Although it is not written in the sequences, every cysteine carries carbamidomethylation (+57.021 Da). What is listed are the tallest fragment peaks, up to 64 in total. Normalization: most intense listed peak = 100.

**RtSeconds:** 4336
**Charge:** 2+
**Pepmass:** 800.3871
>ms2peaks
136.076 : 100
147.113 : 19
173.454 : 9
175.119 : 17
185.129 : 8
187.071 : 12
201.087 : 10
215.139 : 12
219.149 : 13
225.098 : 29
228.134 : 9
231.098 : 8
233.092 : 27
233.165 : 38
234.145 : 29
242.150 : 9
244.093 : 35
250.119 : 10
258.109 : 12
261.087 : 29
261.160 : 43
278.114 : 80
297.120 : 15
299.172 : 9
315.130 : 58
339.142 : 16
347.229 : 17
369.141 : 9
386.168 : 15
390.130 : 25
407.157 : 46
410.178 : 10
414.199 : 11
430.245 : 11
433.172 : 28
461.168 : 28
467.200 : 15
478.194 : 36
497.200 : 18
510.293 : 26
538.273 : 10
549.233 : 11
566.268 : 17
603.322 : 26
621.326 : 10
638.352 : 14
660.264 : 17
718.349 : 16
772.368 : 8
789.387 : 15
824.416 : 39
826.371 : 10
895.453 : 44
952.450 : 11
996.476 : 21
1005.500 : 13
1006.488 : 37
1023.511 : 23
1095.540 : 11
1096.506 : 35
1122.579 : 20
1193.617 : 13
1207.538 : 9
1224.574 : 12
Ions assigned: 147.113 [y1 +K], 234.145 [y2 +S], 347.229 [y3 +L], 510.293 [y4 +Y], 638.352 [y5 +Q], 824.416 [y7 +GE], 895.453 [y8 +A], 1023.511 [y9 +Q], 1122.579 [y10 +V], 1193.617 [y11 +A], 278.114 [b2 +YN], 407.157 [b3 +E], 478.194 [b4 +A], 621.326 [y5-NH3], 1005.500 [y9-H2O], 1006.488 [y9-NH3], 261.087 [b2-NH3], 390.130 [b3-NH3], 461.168 [b4-NH3], 250.119 [a2], 187.071 [internal-GE], 201.087 [internal-EA], 228.134 [internal-VQ], 244.093 [internal-NE], 258.109 [internal-EQ], 297.120 [internal-NEA-H2O], 299.172 [internal-AVQ], 315.130 [internal-NEA], 386.168 [internal-QAGE], 414.199 [internal-NEAV], 136.076 [immonium Y]
Proposed sequence: YNEAVQAGEQYLSK
Certainty: secure
Modified residues: none | Chemical formula: C70H106N18O25 | Mass error: +1.2 ppm | Share of listed intensity explained: 61% | Backbone bonds with an ion: 11 of 13 | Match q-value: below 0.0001 | Source protein: Tetratricopeptide repeat protein (HMPREF0397_1026, D5RCU1) | Organism: Fusobacterium nucleatum | Measured neutral mass: 1598.760 Da | Residues the ladder does not order: Y1-N2, G8-E9

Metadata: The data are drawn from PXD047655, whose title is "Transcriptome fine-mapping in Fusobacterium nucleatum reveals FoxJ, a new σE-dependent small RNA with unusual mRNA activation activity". Sample origin: Fusobacterium nucleatum subsp. nucleatum ATCC 23726. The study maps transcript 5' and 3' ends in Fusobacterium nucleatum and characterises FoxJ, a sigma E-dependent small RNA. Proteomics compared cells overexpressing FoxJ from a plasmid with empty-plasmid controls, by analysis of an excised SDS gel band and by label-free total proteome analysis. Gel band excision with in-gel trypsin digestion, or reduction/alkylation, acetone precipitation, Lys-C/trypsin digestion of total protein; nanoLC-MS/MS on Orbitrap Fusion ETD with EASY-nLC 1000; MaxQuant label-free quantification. Sample details: strain: ATCC 23726; material: cells; genome: NZ_CP028109.1. Peptides were produced with trypsin as the protease. Fragmentation was carried out by HCD, with Orbitrap Fusion as the instrument.